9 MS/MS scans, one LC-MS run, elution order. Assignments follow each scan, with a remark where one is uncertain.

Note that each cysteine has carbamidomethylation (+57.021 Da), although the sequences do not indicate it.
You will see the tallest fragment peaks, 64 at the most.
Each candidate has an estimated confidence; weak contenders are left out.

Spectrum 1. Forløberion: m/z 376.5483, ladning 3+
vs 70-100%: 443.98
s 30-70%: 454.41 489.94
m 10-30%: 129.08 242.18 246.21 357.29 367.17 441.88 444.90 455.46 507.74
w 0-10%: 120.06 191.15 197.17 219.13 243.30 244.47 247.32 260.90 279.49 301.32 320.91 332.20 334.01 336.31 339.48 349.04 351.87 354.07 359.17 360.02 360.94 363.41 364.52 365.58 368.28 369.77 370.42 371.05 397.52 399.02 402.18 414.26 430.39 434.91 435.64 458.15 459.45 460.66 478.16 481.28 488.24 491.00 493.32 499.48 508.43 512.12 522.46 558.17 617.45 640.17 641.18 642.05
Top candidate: LKPGDELEVK 0.99
Ion assignments: [(129.08, "y1-18"), (242.18, "b2"), (246.21, "y2"), (320.91, "b6^2"), (357.29, "y3-18"), (367.17, "y6^2"), (434.91, "y8-18^2"), (441.88, "b8^2"), (443.98, "y8^2"), (488.24, "y4"), (507.74, "y9^2"), (617.45, "y5")]

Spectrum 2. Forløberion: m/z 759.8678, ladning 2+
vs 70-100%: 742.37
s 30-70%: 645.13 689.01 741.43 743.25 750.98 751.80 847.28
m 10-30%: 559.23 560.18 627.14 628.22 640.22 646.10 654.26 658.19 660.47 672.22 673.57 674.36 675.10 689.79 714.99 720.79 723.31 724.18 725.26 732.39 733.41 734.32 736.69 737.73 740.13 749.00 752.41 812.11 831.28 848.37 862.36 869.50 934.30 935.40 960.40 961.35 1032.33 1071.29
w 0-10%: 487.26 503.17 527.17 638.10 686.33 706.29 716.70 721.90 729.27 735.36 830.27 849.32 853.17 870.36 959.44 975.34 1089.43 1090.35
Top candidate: AATGEEISAEDLGGAK 0.90
Ion assignments: [(559.23, "b6"), (654.26, "b7-18"), (672.22, "b7"), (689.01, "y14^2 or y7"), (750.98, "parent-18^2"), (751.80, "parent-17^2"), (830.27, "b9"), (847.28, "y9"), (848.37, "y9 13C"), (959.44, "b10"), (960.40, "y10"), (961.35, "y10 13C"), (1089.43, "y11")]

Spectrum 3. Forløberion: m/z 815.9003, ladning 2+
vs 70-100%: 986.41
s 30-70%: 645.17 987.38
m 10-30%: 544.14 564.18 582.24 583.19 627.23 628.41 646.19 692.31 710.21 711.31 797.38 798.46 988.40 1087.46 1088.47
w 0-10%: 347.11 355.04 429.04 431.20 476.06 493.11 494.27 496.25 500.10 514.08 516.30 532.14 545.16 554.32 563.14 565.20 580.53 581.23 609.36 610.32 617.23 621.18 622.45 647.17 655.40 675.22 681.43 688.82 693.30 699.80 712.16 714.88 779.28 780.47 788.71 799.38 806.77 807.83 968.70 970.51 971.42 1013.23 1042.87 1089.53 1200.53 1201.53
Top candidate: SDLDLTPSNDGEVIR 0.90
Ion assignments: [(431.20, "b4"), (544.14, "b5"), (545.16, "b5 13C"), (617.23, "a6"), (627.23, "b6-18"), (645.17, "b6"), (646.19, "b6 13C"), (986.41, "y9"), (987.38, "y9 13C"), (1087.46, "y10"), (1088.47, "y10 13C"), (1200.53, "y11")]

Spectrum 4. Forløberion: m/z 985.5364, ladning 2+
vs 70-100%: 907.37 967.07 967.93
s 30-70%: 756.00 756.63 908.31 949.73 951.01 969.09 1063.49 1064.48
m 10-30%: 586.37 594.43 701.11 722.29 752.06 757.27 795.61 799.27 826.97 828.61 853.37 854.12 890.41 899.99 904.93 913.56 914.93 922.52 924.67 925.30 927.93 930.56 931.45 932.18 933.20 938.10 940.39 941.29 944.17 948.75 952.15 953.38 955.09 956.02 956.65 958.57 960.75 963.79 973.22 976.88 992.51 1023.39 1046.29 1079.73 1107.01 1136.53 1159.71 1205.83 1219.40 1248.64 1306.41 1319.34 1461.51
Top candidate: KPAVINVIIDPYAGAESGR 0.60
Ion assignments: [(722.29, "b7"), (907.37, "y9"), (908.31, "y9 13C"), (930.56, "b9-18"), (948.75, "b9"), (1063.49, "b10"), (1064.48, "b10 13C"), (1248.64, "y12"), (1461.51, "y14")]

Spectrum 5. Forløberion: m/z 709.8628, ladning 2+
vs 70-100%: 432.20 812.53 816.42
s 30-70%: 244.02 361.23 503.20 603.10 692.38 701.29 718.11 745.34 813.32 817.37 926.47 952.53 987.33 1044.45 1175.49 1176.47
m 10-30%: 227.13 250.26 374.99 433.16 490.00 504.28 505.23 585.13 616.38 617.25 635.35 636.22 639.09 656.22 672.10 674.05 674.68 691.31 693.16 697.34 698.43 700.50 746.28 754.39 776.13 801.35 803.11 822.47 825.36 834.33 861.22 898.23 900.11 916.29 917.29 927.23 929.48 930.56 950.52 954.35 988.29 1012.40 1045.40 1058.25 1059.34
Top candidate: DQMDIAELAATLK 0.99
Ion assignments: [(244.02, "b2"), (361.23, "y3"), (374.99, "b3"), (432.20, "y4"), (433.16, "y4 13C"), (490.00, "b4"), (503.20, "y5"), (504.28, "y5 13C"), (585.13, "b5-18"), (603.10, "b5"), (616.38, "y6"), (656.22, "b6-18"), (674.05, "b6"), (745.34, "y7"), (746.28, "y7 13C"), (803.11, "b7"), (816.42, "y8"), (817.37, "y8 13C"), (898.23, "b8-18"), (916.29, "b8"), (929.48, "y9"), (987.33, "b9"), (988.29, "b9 13C"), (1044.45, "y10"), (1045.40, "y10 13C"), (1058.25, "b10"), (1175.49, "y11"), (1176.47, "y11 13C")]

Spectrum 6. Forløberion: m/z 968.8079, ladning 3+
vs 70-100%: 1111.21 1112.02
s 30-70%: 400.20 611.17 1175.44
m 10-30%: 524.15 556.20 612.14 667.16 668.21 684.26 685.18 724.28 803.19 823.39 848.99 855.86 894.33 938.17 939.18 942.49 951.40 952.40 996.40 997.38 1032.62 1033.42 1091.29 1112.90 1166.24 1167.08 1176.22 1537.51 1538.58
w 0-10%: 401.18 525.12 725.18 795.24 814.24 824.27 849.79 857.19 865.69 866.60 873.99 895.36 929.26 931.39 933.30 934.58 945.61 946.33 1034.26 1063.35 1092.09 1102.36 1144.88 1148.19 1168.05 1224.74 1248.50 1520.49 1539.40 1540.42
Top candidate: WGVNVQPYSGSPANFAAYTAVLSPHDR 0.90
Ion assignments: [(524.15, "y4"), (525.12, "y4 13C"), (556.20, "b5"), (611.17, "y5"), (667.16, "b6-17"), (668.21, "b6-17 13C"), (684.26, "b6"), (685.18, "b6 13C"), (724.28, "y6"), (725.18, "y6 13C"), (803.19, "b15^2"), (823.39, "y7"), (824.27, "y7 13C"), (873.99, "b17^2"), (894.33, "y8"), (895.36, "y8 13C"), (946.33, "b18-18^2"), (1032.62, "b20-18^2"), (1091.29, "b21^2"), (1111.21, "y21^2"), (1175.44, "b11"), (1224.74, "y23^2")]

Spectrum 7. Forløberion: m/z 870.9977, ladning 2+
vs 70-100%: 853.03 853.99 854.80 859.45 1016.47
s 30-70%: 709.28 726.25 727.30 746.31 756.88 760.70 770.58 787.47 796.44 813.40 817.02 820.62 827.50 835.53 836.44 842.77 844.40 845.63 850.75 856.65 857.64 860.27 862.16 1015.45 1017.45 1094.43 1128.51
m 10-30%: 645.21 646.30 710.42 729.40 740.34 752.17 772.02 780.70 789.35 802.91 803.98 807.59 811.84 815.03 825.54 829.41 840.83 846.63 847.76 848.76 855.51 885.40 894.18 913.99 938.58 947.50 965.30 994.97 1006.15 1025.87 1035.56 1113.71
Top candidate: AGNVTGLIGVLNLEGSVK 0.90
Ion assignments: [(726.25, "b8"), (746.31, "y7"), (835.53, "y17^2"), (859.45, "y8"), (862.16, "parent-18^2"), (1015.45, "y10"), (1128.51, "y11")]

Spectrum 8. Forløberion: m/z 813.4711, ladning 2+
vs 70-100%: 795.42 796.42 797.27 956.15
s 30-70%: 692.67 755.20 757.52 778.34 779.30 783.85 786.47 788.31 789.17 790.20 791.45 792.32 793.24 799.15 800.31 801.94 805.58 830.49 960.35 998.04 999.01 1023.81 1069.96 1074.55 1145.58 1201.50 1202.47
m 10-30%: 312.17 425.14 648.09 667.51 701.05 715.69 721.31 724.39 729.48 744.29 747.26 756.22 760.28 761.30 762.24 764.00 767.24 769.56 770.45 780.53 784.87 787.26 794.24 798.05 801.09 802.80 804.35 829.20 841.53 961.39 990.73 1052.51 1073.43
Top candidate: TPLIQLMNDALVVAK 0.90
Ion assignments: [(312.17, "b3"), (425.14, "b4"), (797.27, "b7"), (804.35, "parent-18^2"), (829.20, "y8"), (960.35, "y9"), (961.39, "y9 13C"), (1073.43, "y10"), (1201.50, "y11")]

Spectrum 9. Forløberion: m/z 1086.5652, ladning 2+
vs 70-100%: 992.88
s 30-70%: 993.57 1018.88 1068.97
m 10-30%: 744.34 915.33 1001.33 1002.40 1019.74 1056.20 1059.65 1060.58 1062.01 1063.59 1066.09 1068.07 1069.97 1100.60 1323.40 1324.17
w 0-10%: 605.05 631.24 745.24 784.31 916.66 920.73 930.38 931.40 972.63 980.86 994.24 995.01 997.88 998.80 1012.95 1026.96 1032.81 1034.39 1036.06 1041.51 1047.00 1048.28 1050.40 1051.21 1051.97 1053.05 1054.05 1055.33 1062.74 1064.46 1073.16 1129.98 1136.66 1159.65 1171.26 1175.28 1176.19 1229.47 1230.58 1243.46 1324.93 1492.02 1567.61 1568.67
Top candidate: LDFNDPQLEVASVLNQLEK 0.90
Ion assignments: [(605.05, "b5"), (631.24, "y5"), (744.34, "y6"), (745.24, "y6 13C"), (784.31, "y14^2"), (915.33, "a8"), (930.38, "y8"), (931.40, "y8 13C"), (1001.33, "y9"), (1055.33, "b9-17"), (1100.60, "y10"), (1171.26, "b10"), (1229.47, "y11"), (1567.61, "y14"), (1568.67, "y14 13C")]

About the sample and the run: Proteins were digested with trypsin. Peptide fragmentation: CID. Expect fragment mass errors of up to 0.5 m/z.